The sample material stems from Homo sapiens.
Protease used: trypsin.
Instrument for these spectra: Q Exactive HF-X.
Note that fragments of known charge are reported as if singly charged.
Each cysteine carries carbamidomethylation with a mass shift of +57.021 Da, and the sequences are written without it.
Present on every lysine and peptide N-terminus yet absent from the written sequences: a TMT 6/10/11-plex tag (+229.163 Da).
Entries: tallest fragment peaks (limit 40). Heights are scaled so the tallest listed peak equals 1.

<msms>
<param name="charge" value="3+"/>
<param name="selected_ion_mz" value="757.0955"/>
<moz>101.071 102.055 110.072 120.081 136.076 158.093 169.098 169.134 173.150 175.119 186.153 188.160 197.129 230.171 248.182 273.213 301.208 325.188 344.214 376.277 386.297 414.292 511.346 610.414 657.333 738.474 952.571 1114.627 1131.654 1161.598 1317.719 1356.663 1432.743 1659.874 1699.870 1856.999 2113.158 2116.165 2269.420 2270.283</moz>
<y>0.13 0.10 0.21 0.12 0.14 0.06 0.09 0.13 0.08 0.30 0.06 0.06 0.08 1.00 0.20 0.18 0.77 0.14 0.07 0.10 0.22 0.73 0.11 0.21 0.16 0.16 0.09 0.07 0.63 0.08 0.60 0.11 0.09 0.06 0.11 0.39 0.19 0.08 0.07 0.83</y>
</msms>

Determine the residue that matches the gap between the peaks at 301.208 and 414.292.
The distance between the peaks is 113.084, which fits the residue mass of leucine or isoleucine (L/I), 113.084.

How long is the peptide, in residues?
17 residues.

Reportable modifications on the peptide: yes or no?
Nope.

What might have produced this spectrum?
AIPVQVDGEPCKLAASR [confident]

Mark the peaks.
175.119 y1, 1131.654 y8, 1317.719 y10, 1432.743 y11, 1659.874 y13, 301.208 b1, 414.292 b2, 511.346 b3, 610.414 b4, 738.474 b5, 952.571 b7, 158.093 y1-NH3, 1114.627 y8-NH3, 273.213 a1, 386.297 a2, 169.134 int PV-CO, 197.129 int PV, 325.188 int PVQ, 101.071 immonium Q, 102.055 immonium E, 230.171 intact tag

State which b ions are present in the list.
b1, b2, b3, b4, b5 and b7.

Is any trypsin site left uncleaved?
1 in total, after K12.

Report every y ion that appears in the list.
y1, y8, y10, y11 and y13.